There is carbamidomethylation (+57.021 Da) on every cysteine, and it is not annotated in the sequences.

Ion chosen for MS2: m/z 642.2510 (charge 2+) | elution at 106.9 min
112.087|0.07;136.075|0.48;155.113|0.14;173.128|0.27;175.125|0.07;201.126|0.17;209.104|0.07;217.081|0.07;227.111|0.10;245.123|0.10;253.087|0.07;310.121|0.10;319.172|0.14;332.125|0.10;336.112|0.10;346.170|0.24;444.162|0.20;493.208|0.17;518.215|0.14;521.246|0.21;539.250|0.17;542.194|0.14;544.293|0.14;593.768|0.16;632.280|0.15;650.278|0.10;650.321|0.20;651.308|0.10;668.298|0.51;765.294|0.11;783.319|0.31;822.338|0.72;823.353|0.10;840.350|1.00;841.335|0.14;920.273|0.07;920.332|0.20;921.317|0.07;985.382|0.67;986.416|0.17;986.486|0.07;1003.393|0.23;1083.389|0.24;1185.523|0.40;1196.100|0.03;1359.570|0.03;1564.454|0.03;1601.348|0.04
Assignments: y3 +GSR = 319.172, y5 +GY = 539.250, y6 +E = 668.298, y7 +D = 783.319, y8 +G = 840.350, y9 +Y(+79.97) = 1083.389, y9²⁺ = 542.194, b2 +SL = 201.126, y2-NH3 = 245.123, y5-H2O = 521.246, y6-H2O = 650.278, y8-H2O = 822.338, a2 = 173.128, imm(R-NH3) = 112.087, imm(Y) = 136.075
Likeliest peptide: SLY(+79.97)GDEGYGSR
How sure: 80%
Could also be: S(+79.97)LYGDEGYGSR (15%)
Neutral mass: 1282.487 Da

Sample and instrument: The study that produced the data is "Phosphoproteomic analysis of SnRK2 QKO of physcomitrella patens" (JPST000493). Conditions of this sample: organism: Physcomitrella patens. The peptides result from digestion with trypsin. Data acquired on TripleTOF 5600.